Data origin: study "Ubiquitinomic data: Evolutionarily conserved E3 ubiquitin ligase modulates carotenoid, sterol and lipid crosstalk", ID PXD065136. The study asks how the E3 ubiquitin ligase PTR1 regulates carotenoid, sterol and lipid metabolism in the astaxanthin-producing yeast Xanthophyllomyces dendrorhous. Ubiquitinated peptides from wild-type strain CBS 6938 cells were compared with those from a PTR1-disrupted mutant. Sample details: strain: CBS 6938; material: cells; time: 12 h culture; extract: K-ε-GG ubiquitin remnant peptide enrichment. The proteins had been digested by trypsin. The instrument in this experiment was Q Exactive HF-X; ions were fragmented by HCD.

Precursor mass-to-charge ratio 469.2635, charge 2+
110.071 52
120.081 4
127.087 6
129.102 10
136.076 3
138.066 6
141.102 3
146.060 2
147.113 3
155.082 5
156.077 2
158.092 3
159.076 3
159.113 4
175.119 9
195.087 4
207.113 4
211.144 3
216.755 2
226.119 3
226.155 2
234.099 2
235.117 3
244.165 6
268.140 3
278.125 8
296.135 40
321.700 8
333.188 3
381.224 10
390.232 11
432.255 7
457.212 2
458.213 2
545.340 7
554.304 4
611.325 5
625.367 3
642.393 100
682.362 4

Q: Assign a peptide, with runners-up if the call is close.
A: TGHPLVGTR (99%)

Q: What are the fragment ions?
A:
175.119: y1 +R
333.188: y3 +GT
432.255: y4 +V
545.340: y5 +L
642.393: y6 +P
321.700: y6²⁺
390.232: y7²⁺ +H
159.076: b2 +TG
296.135: b3 +H
158.092: y1-NH3
625.367: y6-NH3
381.224: y7-H2O²⁺
278.125: b3-H2O
268.140: a3
195.087: int. GH
211.144: int. PL
235.117: int. HP
110.071: immonium H

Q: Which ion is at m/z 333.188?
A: It is y3 at m/z 333.188: the last 3 residues (GTR), charge 1+.